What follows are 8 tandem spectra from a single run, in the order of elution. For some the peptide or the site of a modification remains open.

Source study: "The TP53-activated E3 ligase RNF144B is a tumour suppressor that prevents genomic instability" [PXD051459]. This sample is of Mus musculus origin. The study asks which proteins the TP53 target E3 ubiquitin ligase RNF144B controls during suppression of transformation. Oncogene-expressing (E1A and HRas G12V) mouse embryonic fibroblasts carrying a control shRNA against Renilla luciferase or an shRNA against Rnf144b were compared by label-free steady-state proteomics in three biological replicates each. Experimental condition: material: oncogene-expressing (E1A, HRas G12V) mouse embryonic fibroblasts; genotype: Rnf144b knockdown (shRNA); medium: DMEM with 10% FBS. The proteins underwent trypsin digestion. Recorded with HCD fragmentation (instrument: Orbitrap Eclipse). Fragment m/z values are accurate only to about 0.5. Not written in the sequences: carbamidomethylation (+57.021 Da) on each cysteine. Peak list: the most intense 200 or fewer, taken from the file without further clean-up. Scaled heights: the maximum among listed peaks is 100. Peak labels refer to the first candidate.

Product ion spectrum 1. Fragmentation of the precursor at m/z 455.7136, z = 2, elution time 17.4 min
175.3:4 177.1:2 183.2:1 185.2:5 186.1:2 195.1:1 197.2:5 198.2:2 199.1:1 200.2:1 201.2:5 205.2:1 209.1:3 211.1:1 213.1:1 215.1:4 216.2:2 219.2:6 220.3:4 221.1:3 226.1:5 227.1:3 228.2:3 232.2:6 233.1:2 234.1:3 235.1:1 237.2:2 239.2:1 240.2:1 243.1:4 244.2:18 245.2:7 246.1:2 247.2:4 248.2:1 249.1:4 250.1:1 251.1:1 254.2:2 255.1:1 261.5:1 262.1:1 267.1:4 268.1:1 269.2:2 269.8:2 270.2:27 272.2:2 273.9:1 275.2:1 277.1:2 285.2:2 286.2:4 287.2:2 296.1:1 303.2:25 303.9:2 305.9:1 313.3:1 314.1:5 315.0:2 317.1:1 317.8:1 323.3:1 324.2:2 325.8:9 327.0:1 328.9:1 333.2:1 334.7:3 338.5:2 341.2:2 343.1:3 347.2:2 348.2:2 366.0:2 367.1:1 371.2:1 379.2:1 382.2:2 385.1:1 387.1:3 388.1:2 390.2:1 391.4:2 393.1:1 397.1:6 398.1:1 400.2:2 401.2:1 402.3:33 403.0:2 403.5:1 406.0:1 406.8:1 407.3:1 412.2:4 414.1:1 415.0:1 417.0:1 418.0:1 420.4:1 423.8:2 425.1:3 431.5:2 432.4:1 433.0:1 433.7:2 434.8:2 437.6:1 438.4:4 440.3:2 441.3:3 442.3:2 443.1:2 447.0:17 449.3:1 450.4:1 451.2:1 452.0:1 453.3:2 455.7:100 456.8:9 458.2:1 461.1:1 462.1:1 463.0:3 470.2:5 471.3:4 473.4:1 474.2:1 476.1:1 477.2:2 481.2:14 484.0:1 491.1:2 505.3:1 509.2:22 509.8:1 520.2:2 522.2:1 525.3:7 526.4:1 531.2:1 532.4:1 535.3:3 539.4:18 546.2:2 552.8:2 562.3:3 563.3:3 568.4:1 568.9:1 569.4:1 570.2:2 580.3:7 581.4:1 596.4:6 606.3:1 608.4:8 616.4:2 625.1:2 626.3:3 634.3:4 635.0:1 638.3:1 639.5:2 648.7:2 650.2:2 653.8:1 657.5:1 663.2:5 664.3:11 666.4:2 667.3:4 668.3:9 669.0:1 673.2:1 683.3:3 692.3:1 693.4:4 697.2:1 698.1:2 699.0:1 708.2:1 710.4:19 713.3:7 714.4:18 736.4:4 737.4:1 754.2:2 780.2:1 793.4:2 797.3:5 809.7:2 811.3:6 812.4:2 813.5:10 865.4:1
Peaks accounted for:
175.3  y_1 +R
303.2  y_2 +Q
402.3  y_3 +V
539.4  y_4 +H
270.2  y_4++
668.3  y_5 +E
243.1  b_2 +[Gln->pyro-Glu]-QM
509.2  b_4 +EH
608.4  b_5 +V
736.4  b_6 +Q
286.2  y_2-NH3
226.1  b_2-NH3
215.1  a_2
447.0  p-H2O++
737.4  b_6 M+1
Match: [Gln->pyro-Glu]-QMEHVQR
Certainty: 90%
Modifications: cyclisation to pyroglutamate on the N-terminus | Elemental formula: C37H59N13O12S | Source protein: THO complex subunit 2 (Thoc2, B1AZI6) | Residues: 945-951 | Protein's organism: Mus musculus | Stretches of unproven order: Q1-M2

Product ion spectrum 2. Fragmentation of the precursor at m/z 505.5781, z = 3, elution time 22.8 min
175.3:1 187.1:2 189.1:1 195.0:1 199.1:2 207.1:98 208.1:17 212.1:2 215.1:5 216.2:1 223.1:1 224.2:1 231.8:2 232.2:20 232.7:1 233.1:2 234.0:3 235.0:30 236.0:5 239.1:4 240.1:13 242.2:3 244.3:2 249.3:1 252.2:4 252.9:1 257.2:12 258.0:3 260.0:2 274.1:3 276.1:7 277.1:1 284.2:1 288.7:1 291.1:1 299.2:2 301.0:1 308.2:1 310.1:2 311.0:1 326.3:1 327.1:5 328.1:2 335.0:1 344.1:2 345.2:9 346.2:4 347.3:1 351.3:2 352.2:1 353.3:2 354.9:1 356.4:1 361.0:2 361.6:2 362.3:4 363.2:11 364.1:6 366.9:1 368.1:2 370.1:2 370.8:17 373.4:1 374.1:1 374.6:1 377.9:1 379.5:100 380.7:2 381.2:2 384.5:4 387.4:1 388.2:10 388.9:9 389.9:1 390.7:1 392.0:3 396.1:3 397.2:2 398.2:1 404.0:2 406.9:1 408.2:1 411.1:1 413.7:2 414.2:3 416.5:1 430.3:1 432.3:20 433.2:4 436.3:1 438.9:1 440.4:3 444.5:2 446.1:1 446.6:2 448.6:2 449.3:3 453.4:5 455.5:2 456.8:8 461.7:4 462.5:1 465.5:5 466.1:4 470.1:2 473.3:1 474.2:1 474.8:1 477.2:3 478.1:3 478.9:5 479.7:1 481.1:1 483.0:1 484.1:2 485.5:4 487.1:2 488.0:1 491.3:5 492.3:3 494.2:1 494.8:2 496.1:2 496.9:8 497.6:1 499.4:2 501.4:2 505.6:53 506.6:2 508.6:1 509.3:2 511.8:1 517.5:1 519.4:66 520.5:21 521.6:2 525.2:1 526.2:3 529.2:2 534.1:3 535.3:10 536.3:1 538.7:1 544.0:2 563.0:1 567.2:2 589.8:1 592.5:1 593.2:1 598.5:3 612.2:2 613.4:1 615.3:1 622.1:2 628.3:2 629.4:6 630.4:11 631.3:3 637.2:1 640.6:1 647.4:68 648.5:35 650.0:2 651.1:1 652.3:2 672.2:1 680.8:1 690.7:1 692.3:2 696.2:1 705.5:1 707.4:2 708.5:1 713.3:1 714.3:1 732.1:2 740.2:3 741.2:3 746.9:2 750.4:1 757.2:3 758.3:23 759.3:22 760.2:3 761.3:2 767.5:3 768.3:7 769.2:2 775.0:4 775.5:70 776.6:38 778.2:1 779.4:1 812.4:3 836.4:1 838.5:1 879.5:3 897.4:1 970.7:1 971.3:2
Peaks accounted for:
276.1  y_2 +TR
207.1  y_3++ +H
812.4  y_7
535.3  y_10++ +VGT
232.2  a_3
Match: DGSGEVGTTLQGHTR
Certainty: 30%

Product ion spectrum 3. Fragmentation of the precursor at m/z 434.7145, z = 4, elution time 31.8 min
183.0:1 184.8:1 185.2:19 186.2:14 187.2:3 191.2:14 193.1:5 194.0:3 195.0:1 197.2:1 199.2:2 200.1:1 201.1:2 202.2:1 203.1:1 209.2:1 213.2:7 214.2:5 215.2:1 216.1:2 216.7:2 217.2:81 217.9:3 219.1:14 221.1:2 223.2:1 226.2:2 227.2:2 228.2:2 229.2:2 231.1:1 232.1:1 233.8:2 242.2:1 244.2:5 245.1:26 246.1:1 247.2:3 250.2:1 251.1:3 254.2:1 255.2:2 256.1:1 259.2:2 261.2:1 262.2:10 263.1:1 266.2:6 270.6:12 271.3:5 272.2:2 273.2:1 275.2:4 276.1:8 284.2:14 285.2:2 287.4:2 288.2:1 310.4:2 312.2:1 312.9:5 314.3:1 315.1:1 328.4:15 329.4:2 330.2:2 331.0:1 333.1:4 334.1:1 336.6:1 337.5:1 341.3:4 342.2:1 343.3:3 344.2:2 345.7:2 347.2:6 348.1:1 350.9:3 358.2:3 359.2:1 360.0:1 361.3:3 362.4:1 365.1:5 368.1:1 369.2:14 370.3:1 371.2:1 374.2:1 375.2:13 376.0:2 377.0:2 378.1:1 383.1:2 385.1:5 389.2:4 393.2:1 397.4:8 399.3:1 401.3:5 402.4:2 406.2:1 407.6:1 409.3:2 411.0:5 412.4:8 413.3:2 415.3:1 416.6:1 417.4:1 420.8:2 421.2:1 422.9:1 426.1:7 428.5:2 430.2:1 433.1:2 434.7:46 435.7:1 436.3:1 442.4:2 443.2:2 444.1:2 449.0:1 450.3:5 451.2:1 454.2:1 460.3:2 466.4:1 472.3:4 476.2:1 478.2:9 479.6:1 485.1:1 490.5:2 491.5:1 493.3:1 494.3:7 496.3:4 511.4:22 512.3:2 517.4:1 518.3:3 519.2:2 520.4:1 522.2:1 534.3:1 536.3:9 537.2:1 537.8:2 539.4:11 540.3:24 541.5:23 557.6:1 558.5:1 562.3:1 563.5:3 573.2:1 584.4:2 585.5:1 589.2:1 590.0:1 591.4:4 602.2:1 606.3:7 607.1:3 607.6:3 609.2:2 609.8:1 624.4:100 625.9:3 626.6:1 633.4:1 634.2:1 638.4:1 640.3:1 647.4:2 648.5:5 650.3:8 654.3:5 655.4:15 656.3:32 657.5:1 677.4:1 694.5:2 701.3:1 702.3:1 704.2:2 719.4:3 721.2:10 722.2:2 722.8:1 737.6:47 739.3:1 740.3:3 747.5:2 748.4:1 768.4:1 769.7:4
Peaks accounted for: no ion series assigned
Match: no confident match

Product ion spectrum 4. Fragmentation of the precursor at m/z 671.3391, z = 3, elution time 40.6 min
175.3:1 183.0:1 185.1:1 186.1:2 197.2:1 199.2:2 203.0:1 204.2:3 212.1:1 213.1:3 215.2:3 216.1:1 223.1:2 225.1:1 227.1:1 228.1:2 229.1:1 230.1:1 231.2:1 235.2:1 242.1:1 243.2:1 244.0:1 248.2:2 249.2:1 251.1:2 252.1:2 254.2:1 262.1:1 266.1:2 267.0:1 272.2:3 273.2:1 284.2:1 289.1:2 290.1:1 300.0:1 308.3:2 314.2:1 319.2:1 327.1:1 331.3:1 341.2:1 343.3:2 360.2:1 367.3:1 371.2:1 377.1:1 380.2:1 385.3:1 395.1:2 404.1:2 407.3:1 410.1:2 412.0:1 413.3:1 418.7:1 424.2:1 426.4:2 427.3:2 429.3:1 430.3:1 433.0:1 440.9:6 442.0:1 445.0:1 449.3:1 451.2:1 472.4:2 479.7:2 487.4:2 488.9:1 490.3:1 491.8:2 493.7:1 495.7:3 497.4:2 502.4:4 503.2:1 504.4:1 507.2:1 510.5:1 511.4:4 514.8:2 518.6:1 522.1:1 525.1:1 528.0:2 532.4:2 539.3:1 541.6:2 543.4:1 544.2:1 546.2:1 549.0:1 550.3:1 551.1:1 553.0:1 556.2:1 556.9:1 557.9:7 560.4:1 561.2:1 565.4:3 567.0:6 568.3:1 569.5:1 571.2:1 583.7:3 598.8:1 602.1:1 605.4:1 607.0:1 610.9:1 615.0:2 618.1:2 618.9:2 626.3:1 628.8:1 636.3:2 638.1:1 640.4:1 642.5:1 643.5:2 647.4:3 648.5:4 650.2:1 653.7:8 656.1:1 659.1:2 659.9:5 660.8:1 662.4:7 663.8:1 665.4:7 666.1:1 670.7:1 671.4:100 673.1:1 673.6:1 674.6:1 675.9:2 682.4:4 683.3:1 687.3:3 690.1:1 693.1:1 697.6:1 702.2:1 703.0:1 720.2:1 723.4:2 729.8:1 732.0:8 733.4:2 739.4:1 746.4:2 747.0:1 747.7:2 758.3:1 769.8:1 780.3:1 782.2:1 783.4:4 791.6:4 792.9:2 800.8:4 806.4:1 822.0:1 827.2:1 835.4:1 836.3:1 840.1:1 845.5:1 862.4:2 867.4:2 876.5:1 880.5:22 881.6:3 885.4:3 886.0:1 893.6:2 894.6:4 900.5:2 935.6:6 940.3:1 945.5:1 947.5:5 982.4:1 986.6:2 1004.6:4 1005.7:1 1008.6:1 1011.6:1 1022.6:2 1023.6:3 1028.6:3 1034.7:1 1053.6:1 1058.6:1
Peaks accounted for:
682.4  y_6
783.4  y_7 +T
880.5  y_8 +P
440.9  y_8++
1008.6  y_9 +Q
732.0  y_13++
800.8  y_14++ +H
885.4  y_16++ +GI
243.2  b_2 +EL
413.3  b_4 +GI
550.3  b_5 +H
647.4  b_6 +P
867.4  b_8 +YG
1004.6  b_9 +H
567.0  b_10++ +Q
532.4  b_5-H2O
557.9  b_10-H2O++
215.2  a_2
272.2  a_3
665.4  p-H2O+++
683.3  y_6 M+1
881.6  y_8 M+1
1005.7  b_9 M+1
Match: ELGIHPYGHQPTATTFSR
Certainty: 90%
Modifications: none | Elemental formula: C90H134N26O27 | Source protein: Serine/threonine-protein kinase SIK3 (Sik3, Q6P4S6) | Residues: 1196-1213 | Protein's organism: Mus musculus | Stretches of unproven order: E1-L2, G3-I4, Y7-G8, A13-R18

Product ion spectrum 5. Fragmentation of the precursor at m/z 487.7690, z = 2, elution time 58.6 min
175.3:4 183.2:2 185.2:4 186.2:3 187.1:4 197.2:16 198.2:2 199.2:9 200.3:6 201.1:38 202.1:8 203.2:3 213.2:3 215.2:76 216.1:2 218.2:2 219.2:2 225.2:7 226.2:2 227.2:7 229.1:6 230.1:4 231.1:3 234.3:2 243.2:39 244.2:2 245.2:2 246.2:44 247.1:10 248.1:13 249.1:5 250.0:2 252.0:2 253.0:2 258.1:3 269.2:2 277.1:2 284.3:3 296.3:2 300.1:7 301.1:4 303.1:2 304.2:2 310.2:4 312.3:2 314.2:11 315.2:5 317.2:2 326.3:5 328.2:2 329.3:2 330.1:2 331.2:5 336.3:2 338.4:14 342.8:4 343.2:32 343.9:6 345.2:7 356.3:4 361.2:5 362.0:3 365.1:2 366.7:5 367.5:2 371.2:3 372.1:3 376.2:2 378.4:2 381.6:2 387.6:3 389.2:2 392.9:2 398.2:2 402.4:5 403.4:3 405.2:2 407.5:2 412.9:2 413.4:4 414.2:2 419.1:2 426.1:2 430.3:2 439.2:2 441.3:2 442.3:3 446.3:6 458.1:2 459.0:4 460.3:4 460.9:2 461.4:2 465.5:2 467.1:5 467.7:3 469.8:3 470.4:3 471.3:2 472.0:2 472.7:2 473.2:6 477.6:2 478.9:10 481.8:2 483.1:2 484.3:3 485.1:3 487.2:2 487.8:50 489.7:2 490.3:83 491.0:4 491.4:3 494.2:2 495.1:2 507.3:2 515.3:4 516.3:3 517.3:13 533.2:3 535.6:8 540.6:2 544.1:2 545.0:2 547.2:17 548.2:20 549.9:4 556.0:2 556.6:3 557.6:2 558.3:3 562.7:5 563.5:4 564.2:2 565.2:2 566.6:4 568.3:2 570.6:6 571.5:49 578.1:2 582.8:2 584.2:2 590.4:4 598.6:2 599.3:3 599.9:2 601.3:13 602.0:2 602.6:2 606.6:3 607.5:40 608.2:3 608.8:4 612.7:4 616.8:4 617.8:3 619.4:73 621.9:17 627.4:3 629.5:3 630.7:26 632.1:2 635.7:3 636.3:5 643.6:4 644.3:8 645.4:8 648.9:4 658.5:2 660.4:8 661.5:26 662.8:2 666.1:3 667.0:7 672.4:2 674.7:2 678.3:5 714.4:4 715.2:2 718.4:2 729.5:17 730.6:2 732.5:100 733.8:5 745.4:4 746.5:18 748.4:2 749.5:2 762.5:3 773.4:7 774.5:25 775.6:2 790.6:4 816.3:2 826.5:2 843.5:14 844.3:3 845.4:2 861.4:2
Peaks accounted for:
175.3  y_1 +R
246.2  y_2 +A
343.2  y_3 +P
490.3  y_4 +F
619.4  y_5 +E
732.5  y_6 +L
243.2  b_2 +EI
356.3  b_3 +L
729.5  b_6 +EFP
601.3  y_5-H2O
225.2  b_2-H2O
338.4  b_3-H2O
215.2  a_2
478.9  p-H2O++
730.6  b_6 M+1
Match: EILEFPAR
Certainty: 85%
Modifications: none | Elemental formula: C45H71N11O13 | Stretches of unproven order: E1-I2

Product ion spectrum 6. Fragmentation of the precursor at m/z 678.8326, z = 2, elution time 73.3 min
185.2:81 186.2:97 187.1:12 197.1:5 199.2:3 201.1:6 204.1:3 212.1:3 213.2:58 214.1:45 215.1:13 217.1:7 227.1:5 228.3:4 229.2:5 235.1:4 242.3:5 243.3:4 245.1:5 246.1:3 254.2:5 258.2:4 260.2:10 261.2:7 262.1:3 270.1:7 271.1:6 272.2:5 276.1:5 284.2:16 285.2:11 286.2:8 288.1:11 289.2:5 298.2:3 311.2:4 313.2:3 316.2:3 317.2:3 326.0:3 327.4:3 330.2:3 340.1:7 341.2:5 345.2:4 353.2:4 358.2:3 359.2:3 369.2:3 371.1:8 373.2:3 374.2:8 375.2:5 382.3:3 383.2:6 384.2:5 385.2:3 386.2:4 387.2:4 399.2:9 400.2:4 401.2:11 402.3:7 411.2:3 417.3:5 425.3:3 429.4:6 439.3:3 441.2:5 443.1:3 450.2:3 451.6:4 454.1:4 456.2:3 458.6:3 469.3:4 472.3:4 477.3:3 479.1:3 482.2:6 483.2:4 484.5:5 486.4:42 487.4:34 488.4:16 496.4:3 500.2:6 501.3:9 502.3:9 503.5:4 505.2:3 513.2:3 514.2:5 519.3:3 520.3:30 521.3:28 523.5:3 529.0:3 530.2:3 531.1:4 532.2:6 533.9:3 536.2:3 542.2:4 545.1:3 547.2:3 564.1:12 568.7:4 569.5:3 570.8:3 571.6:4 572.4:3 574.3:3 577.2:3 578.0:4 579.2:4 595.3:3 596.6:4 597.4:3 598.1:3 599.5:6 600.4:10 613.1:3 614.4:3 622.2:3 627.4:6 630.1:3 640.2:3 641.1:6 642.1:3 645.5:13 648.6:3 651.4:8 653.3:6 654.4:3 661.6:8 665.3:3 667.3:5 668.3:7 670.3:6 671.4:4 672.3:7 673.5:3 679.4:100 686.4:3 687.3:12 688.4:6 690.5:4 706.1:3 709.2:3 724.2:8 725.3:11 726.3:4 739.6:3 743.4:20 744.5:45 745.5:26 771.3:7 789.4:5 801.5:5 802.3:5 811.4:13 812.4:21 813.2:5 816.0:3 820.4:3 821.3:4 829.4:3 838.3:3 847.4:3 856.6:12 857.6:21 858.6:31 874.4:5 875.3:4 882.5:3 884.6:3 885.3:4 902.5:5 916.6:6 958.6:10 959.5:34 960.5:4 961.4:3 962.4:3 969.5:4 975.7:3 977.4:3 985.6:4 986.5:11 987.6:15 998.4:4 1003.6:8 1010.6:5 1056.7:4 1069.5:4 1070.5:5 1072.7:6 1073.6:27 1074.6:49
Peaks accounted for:
856.6  y_8
345.2  b_3 +WTG
501.3  b_4 +R
687.3  b_6 +GE
744.5  b_7 +G
260.2  a_2
288.1  b_2 or y_2
401.2  y_3-H2O or b_8++
688.4  b_6 M+1
745.5  b_7 M+1
Match: WTGRGEGGHMIR
Certainty: 70%
Competing matches: NVGQFSGFPFEK [10%]

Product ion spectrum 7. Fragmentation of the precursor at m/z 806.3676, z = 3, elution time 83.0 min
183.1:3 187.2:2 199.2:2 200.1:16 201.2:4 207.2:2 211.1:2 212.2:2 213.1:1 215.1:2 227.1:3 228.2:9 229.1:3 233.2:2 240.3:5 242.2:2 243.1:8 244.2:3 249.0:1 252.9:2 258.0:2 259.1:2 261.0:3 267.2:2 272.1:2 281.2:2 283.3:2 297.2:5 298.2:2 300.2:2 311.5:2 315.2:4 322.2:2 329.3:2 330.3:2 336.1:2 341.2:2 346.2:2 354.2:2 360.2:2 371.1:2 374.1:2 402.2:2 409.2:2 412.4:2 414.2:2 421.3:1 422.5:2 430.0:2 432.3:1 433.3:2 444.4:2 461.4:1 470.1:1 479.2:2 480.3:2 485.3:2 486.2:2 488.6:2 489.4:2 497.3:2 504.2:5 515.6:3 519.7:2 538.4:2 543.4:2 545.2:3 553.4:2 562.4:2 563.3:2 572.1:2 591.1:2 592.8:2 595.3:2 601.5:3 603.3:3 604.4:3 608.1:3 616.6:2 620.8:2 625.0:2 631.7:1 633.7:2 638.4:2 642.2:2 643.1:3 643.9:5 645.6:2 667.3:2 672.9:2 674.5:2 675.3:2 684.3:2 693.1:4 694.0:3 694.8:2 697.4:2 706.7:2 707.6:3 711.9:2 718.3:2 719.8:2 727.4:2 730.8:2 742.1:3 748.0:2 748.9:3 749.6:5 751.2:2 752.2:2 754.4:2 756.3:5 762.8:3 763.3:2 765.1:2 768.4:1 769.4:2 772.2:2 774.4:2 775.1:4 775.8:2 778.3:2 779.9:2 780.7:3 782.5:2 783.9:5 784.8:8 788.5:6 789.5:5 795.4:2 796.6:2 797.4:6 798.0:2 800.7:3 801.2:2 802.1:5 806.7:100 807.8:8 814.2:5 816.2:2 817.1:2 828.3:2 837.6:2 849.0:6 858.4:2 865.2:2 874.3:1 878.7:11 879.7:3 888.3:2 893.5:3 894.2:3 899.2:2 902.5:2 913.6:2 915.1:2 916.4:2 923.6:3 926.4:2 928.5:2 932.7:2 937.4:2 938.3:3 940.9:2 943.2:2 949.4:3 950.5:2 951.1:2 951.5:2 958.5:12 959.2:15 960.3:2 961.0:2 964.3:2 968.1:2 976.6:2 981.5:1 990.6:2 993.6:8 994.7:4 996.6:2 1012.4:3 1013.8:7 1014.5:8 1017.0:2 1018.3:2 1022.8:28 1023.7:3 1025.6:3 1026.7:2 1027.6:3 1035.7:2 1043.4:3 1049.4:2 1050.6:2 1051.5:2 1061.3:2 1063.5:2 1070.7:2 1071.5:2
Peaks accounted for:
322.2  y_2 +FR
538.4  y_4 +SE
667.3  y_5 +E
938.3  y_7 +RD
1051.5  y_8 +L
693.1  y_11++ +VAY
749.6  y_12++ +L
814.2  y_13++ +E
878.7  y_14++ +E
958.5  y_15++ +C
1022.8  y_16++ +Q
243.1  b_3 +GGQ
374.1  b_4 +M
800.7  p-H2O+++
Match: GGQMQCEELVAYLRDESEFR
Certainty: 99%
Modifications: only the fixed ones | Elemental formula: C101H157N29O36S2 | Source protein: Integrin alpha-V (Itgav, P43406) | Residues: 560-579 | Protein's organism: Mus musculus | Stretches of unproven order: G1-Q3, V10-Y12, R14-D15, S17-E18, F19-R20

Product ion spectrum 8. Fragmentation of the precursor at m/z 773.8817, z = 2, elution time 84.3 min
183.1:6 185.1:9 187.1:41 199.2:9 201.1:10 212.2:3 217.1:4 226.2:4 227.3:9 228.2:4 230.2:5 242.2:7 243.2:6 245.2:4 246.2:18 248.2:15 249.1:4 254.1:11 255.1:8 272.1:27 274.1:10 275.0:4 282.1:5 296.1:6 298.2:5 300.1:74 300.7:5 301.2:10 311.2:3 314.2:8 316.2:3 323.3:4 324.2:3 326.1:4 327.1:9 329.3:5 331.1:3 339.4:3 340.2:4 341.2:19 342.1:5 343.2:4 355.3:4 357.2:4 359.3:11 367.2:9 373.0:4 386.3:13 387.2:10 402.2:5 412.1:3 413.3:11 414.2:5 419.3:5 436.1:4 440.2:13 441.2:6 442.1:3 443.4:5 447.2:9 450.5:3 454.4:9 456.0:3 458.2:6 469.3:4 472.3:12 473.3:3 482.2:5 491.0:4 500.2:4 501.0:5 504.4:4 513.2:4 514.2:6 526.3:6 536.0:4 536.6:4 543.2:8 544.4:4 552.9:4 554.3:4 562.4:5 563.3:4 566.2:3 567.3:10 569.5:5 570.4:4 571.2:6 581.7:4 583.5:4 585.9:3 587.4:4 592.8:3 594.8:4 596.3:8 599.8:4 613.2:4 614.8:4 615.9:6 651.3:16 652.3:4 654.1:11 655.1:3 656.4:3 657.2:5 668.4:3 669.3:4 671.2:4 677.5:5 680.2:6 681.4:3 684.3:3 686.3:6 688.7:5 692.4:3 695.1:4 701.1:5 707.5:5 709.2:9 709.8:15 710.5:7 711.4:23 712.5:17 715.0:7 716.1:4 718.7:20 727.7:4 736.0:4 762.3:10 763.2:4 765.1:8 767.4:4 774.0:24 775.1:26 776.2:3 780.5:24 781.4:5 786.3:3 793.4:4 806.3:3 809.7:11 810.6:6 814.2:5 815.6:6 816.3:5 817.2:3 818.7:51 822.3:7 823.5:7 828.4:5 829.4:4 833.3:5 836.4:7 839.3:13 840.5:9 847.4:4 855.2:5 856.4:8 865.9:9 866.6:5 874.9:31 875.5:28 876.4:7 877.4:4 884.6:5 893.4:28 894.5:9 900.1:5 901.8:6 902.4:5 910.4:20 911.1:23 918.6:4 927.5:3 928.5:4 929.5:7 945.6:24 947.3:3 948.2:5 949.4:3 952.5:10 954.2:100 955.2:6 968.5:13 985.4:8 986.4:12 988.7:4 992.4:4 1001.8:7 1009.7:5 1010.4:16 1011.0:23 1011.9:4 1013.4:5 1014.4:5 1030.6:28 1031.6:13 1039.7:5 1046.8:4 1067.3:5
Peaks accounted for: no ion series assigned
Match: unknown